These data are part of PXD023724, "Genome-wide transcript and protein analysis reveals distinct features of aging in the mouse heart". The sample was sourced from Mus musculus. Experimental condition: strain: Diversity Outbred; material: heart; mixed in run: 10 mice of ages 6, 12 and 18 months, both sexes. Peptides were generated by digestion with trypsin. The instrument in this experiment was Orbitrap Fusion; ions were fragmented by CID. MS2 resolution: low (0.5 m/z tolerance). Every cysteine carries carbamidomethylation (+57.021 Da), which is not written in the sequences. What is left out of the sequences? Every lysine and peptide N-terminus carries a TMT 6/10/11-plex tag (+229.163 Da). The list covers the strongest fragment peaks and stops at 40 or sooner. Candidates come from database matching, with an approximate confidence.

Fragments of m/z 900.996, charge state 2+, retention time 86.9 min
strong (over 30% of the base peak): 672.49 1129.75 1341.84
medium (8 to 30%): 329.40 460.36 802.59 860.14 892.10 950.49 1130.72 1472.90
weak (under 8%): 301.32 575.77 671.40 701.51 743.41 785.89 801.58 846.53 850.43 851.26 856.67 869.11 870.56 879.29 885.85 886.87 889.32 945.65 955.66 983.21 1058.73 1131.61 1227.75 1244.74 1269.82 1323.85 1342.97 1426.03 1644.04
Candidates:
#1 VMPN[Deamidated]AIVQSVGVSGGR	98%
Explained intensity: 78%
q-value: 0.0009
Observed mass: 1799.977 Da
Order not shown by the fragments: Q8-V10, G11-V12, S13-R16
Ions assigned:
m/z 846.53: y9
m/z 945.65: y10
m/z 1058.73: y11
m/z 1129.75: y12
m/z 1244.74: y13
m/z 1341.84: y14
m/z 671.40: y14++
m/z 1472.90: y15
m/z 329.40: b1
m/z 460.36: b2
m/z 672.49: b4
m/z 743.41: b5
m/z 856.67: b6
m/z 955.66: b7
m/z 1269.82: b10
m/z 1426.03: b12
m/z 701.51: y8-NH3
m/z 1227.75: y13-NH3
m/z 1323.85: y14-H2O
m/z 301.32: a1
m/z 892.10: prec-H2O++
m/z 1130.72: y12 13C
m/z 1342.97: y14 13C